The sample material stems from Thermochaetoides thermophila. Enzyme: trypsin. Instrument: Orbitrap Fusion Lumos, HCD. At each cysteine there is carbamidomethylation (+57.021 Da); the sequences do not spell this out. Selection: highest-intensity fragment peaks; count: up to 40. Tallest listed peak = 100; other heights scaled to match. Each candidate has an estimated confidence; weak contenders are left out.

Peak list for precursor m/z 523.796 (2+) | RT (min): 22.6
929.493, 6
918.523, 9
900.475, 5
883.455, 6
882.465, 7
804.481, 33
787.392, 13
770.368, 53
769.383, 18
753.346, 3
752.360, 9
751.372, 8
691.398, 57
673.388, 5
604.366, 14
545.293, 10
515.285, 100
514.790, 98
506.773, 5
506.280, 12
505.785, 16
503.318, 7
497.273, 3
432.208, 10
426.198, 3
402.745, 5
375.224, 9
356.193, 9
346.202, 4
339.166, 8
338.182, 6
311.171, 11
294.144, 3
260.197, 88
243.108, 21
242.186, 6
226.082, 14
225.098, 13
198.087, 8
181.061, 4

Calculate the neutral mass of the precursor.
1045.577 Da, from (m/z − 1.00728) × 2.

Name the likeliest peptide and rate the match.
QNISTKDLK (prob. 0.99)

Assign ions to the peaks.
515.285 (p-NH3^2) | 514.790 (p-H2O^2) | 260.197 (y2) | 691.398 (y6) | 770.368 (b7-NH3) | 804.481 (y7) | 243.108 (b2) | 769.383 (b7-H2O) | 604.366 (y5) | 226.082 (b2-NH3) | 225.098 (b2-H2O) | 787.392 (b7) | 432.208 (internal STKD) | 918.523 (y8) | 375.224 (y3) | 356.193 (b3) | 339.166 (b3-NH3) | 503.318 (y4) | 882.465 (b8-H2O) | 242.186 (y2-H2O) | 338.182 (b3-H2O) | 883.455 (b8-NH3) | 673.388 (y6-H2O) | 900.475 (b8) | 402.745 (y7^2) | 346.202 (y6^2) | 426.198 (b4-NH3)

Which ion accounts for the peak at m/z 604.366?
m/z 604.366 is labelled y5, which refers to the last 5 residues (TKDLK), charge 1+.

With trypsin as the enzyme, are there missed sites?
Cleavage was missed after K6, for a total of 1.

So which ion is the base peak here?
mz=515.285; ion=p-NH3^2; description=the whole peptide after loss of ammonia